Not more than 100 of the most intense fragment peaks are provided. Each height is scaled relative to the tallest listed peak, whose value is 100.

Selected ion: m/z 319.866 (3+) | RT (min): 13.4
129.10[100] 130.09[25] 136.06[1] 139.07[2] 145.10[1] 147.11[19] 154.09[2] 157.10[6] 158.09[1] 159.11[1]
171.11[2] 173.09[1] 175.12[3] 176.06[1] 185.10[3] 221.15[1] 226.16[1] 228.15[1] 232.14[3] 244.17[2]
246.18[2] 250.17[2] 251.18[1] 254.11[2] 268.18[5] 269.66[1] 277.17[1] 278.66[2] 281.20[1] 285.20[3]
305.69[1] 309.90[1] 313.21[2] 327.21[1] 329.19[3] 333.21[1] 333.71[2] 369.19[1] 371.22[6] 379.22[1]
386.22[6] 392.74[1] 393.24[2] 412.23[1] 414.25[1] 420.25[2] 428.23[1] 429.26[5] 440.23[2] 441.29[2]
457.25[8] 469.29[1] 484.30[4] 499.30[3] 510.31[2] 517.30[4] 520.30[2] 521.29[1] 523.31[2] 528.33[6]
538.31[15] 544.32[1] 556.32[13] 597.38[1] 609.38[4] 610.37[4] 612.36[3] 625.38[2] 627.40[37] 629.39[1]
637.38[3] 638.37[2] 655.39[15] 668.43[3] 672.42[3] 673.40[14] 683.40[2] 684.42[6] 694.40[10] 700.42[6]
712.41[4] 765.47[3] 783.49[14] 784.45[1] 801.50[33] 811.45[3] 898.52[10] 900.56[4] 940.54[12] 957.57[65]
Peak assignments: {"y1": 147.11, "y2": 246.18, "y3": 333.21, "y4": 420.25, "y5": 517.30, "y6": 673.40, "y7": 801.50, "y8": 900.56, "b2": 157.10, "b4": 441.29, "b4++": 221.15, "b6": 625.38, "b7": 712.41, "y1-NH3": 130.09, "y6-H2O": 655.39, "y7-H2O": 783.49, "y7-NH3++": 392.74, "b7-H2O": 694.40, "a2": 129.10, "a6": 597.38, "a7": 684.42, "int(KR)": 285.20, "int(RPSS)": 428.23, "int(KRPS)": 469.29}
Proposed peptides:
- GVKRPSSVK 99%
Modifications: none; Molecular formula: C41H76N14O12; Share of listed intensity explained: 48%; Backbone bonds with an ion: 8 of 8; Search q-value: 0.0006; Protein: Heterogeneous nuclear ribonucleoprotein L (HNRNPL, P14866); Residues: 525-533; Neutral mass: 956.576 Da; Stretches of unproven order: none
Apparently also in the isolation window: RTAGAIRGR, charge 3, m/z 319.86; its peaks: y1 175.12, y2 232.14, b3 329.19, b4 386.22, b5 457.25, y6 629.39, y7 700.42

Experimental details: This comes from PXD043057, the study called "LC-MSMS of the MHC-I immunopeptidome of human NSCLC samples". The sample under study is from Homo sapiens. Recorded for this sample: material: lung tumor tissue; clinical group: non-small cell lung carcinoma; extract: MHC class I immunoprecipitation (W6/32), eluted peptides. No digest: the peptides were measured without adding a protease. The experiment used orbitrap as its mass spectrometer.